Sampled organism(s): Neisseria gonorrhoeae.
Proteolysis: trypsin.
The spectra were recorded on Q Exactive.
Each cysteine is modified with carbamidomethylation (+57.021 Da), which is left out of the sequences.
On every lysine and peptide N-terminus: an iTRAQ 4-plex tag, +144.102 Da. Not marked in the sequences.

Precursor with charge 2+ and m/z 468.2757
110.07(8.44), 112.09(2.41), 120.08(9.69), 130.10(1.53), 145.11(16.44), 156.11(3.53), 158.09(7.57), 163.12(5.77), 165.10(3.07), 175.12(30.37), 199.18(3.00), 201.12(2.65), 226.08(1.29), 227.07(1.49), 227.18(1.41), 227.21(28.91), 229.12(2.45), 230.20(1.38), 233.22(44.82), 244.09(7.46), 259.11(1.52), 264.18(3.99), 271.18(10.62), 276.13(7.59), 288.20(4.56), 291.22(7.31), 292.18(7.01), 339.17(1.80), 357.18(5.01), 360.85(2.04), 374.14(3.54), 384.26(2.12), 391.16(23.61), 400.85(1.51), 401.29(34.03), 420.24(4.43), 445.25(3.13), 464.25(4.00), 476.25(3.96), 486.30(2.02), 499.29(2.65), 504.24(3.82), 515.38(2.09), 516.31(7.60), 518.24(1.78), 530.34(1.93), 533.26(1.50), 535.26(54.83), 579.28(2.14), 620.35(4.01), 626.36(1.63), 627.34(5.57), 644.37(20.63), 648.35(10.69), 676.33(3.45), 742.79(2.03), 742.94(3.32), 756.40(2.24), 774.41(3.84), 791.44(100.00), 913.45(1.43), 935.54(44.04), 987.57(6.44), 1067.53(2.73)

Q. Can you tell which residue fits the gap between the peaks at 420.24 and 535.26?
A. The distance between the peaks is 115.02, which fits the residue mass of aspartate (D), 115.03.

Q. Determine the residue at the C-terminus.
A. The residue is arginine (R).

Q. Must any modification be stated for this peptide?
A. No, none to report.

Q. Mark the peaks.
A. 175.12 [y1], 288.20 [y2], 401.29 [y3], 516.31 [y4], 644.37 [y6], 292.18 [b1], 420.24 [b3], 535.26 [b4], 648.35 [b5], 158.09 [y1-NH3], 271.18 [y2-NH3], 384.26 [y3-NH3], 499.29 [y4-NH3], 626.36 [y6-H2O], 627.34 [y6-NH3], 264.18 [a1], 620.35 [a5], 935.54 [parent], 244.09 [GAD internal], 357.18 [GADI internal], 112.09 [imm. R-NH3], 120.08 [imm. F], 145.11 [intact tag]

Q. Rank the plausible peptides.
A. FGADILR (near certain)